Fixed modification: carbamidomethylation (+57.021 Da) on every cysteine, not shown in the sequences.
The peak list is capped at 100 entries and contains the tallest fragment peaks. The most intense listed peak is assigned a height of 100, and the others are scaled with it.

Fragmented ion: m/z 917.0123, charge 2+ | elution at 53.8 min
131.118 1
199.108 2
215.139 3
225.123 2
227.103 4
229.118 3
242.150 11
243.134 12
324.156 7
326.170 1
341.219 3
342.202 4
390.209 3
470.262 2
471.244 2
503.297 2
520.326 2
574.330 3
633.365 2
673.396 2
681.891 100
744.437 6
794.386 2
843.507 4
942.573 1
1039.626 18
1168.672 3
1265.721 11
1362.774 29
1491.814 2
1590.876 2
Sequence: LQ[Deamidated]VEPPEPVVAVALGASR (90%); or LQVEPPEPVVAVALGASR as its M+1 isotope (5%)
Modified residues: deamidation on Q2; Molecular formula: C82H137N21O26; Calculated mass: 1832.0044 Da; Backbone bonds with an ion: 13 of 17; Protein: Mucosal addressin cell adhesion molecule 1 (MADCAM1, Q13477); Organism: Homo sapiens; Precursor neutral mass: 1832.010 Da; Stretches of unproven order: L1-Q2, G15-R18
Peak labels for the first candidate: 199.108 is int EP-CO | 215.139 is a2 | 225.123 is b2-H2O | 227.103 is int EP | 229.118 is int Q[Deamidated]V | 242.150 is int AVA | 243.134 is b2 | 324.156 is int EPP | 326.170 is int VEP | 341.219 is int VAVA | 342.202 is b3 | 390.209 is y4 | 471.244 is b4 | 503.297 is y5 | 574.330 is y6 | 633.365 is y13++ | 673.396 is y7 | 681.891 is y14++ | 744.437 is y8 | 794.386 is b7 | 843.507 is y9 | 942.573 is y10 | 1039.626 is y11 | 1168.672 is y12 | 1265.721 is y13 | 1362.774 is y14 | 1491.814 is y15 | 1590.876 is y16

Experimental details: The biological material was derived from Homo sapiens. Note that fragmentation was by HCD.